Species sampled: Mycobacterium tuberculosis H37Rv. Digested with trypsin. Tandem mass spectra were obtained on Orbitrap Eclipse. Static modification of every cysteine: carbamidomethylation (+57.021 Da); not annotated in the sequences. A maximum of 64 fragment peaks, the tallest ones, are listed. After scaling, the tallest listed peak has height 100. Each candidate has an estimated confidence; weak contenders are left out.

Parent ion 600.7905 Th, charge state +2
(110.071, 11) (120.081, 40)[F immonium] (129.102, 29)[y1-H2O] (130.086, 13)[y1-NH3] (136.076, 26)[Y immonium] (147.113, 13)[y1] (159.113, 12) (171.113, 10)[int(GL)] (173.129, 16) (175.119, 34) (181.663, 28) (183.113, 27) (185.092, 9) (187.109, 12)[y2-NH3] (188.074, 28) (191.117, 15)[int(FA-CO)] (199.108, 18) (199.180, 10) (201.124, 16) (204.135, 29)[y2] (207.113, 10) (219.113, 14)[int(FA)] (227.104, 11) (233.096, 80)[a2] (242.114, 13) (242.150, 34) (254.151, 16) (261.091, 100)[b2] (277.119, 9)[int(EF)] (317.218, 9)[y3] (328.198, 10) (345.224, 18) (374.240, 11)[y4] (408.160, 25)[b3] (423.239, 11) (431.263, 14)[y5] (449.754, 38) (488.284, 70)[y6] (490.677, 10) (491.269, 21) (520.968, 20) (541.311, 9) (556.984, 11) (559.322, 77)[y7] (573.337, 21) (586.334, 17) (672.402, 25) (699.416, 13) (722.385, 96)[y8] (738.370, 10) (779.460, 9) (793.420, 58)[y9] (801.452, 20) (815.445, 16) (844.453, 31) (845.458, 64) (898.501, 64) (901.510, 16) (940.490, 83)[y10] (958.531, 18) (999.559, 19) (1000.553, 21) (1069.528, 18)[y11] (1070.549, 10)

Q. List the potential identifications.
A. MEFAYAGGGLGK
ID confidence: confident
Likely co-fragmented peptide: VTTPEVLDVAR (2+), giving y1 175.119, b2 201.124, y3 345.224, y5 573.337, y6 672.402, y7 801.452, y8 898.501